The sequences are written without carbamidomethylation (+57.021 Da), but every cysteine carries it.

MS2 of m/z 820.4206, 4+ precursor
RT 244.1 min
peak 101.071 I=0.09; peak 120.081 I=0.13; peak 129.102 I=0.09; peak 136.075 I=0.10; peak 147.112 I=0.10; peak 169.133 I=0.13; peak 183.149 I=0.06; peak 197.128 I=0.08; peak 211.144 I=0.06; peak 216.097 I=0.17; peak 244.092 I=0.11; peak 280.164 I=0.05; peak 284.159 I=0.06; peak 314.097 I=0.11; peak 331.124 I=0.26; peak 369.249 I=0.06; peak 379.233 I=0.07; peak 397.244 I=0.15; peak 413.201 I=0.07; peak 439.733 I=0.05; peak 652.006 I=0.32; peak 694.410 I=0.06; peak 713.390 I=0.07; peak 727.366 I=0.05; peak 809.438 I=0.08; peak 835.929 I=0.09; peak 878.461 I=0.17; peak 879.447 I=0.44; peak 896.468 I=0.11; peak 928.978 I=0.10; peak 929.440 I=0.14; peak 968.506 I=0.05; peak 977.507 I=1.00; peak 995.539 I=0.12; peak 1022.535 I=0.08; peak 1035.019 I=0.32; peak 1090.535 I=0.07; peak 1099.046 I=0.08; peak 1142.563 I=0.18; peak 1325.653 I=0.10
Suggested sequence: LPSVPTVDSVSQDPVSNMSITERLEHALEK [85%]
Modified residues: none
Molecular formula: C140H232N38O50S
Theoretical neutral mass: 3277.6500 Da
Bonds covered: 14 of 29
Organism: Homo sapiens
Observed mass: 3277.653 Da
Order not fixed by the main ion series: L1-P2, S3-V4, P5-V7, N17-M18, S19-E29
Annotated peaks:
y1: 147.112
y12(2+): 713.390
y14(2+): 835.929
y15(2+): 879.447
y16(2+): 928.978
y17(2+): 977.507
y17(3+): 652.006
y18(2+): 1035.019
y19(2+): 1099.046
y20(2+): 1142.563
b2: 211.144
b4: 397.244
b7: 694.410
b8: 809.438
b9: 896.468
b10: 995.539
b13: 1325.653
y1-18: 129.102
y17-18(2+): 968.506
y19-17(2+): 1090.535
b3-18: 280.164
b4-18: 379.233
b9-18: 878.461
a2: 183.149
a4: 369.249
VP-28 internal: 169.133
VP internal: 197.128
SQ internal: 216.097
QD internal: 244.092
PSV internal: 284.159
SQD internal: 331.124
PTVD internal: 413.201
immonium Q: 101.071

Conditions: Organism(s): Homo sapiens. Sample conditions: material: primary fallopian tube epithelial cells. Protein digestion was performed with trypsin. Fragmented using HCD.